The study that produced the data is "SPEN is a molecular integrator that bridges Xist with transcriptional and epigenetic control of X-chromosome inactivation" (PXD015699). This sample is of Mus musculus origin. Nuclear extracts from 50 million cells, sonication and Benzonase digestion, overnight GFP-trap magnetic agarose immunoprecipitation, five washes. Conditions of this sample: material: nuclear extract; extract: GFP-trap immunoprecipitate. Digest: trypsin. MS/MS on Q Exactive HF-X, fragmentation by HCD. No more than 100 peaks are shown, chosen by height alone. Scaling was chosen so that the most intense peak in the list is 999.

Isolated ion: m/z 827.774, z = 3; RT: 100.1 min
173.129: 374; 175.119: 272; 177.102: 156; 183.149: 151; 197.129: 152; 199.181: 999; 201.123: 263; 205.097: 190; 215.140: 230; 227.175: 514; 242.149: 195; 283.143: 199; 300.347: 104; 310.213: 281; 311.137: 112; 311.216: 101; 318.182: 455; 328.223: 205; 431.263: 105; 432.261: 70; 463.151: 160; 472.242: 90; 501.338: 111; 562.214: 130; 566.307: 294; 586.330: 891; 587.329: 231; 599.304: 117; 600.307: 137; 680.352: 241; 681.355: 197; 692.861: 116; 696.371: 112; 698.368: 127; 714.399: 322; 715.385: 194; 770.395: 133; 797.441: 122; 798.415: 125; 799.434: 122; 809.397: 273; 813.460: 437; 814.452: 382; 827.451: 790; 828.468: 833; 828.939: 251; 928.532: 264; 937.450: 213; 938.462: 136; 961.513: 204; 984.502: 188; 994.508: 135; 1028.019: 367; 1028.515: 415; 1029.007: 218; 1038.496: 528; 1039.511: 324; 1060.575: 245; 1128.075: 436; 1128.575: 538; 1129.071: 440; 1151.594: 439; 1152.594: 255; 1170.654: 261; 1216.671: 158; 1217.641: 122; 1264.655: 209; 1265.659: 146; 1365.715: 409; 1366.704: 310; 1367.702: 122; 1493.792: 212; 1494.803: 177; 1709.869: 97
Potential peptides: {"IITVSMEDVKTLLTQENPFFR": "99%"}
Elemental formula: C112H181N27O34S
Intensity explained: 50%
Protein: RNA cytosine C(5)-methyltransferase NSUN2 (Nsun2, Q1HFZ0)
Species: Mus musculus
Explained peaks: 199.18 -> a2 | 1128.58 -> y19²⁺ 13C | 1038.50 -> y8 | 227.18 -> b2 | 1129.07 -> y19²⁺ 13C2 | 1151.59 -> y9 | 1128.08 -> y19²⁺ | 1028.52 -> y17²⁺ 13C | 1365.72 -> y11 | 173.13 -> internal-TV-CO | 1028.02 -> y17²⁺ | 566.31 -> y4 | 310.21 -> b3-H2O | 809.40 -> y6 | 175.12 -> y1 | 201.12 -> internal-TV | 1152.59 -> y9 13C | 680.35 -> y5 | 215.14 -> internal-IT | 937.45 -> y7 | 1493.79 -> y12 | 1264.66 -> y10 | 328.22 -> b3 | 681.36 -> y5 13C | 984.50 -> y16²⁺ | 1494.80 -> y12 13C | 463.15 -> internal-SMED | 197.13 -> internal-IT-H2O | 1265.66 -> y10 13C | 938.46 -> y7 13C | 1217.64 -> b11 | 311.22 -> b3-H2O 13C | 472.24 -> internal-EDVK